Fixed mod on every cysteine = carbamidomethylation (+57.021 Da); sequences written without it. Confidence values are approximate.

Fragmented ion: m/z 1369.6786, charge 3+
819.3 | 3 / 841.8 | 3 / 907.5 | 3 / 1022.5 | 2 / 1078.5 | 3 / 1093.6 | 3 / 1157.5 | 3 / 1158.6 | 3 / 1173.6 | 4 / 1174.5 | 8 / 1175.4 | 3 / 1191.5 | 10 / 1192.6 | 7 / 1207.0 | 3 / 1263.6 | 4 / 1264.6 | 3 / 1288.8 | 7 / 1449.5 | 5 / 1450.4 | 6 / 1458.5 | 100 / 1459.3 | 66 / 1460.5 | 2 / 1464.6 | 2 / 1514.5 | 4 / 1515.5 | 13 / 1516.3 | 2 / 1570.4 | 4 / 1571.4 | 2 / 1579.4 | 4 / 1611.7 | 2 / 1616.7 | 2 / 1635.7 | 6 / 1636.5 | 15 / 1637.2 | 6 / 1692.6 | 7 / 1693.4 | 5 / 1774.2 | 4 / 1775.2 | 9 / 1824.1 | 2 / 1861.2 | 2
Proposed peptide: SGNSDVYINQIPGGQYTNLQFQAFSLGLADQFEEVKK via the M+1 peak
ID confidence: unlikely, 20%
Not ruled out: SGNSDVYINQIPGGQYTN(+0.98)LQFQAFSLGLADQFEEVKK - unlikely, 15%; SGNSDVYINQIPGGQYTNLQFQ(+0.98)AFSLGLADQFEEVKK - unlikely, 10%; SGNSDVYINQIPGGQYTNLQ(+0.98)FQAFSLGLADQFEEVKK - unlikely, 10%
Ion assignments (best match):
ion	m/z
b8-NH3	819.3
y7	907.5
y8	1022.5
b10	1078.5
y9	1093.6
b11-H2O	1173.6
b11-NH3	1174.5
b11-NH3 iso1	1175.4
b11	1191.5
b11 iso1	1192.6
y11	1263.6
y11 iso1	1264.6
y22^2+	1288.8
y26^2+	1458.5
y29^2+	1635.7
y30^2+	1692.6

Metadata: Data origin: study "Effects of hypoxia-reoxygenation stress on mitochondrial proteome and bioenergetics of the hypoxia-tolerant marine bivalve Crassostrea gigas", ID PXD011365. The sample was taken from Magallana gigas. Sample conditions: material: gill mitochondria; extract: phosphoprotein-enriched mitochondrial proteins. Enzyme: trypsin. Low-resolution MS/MS; allow 0.5 m/z on fragment masses.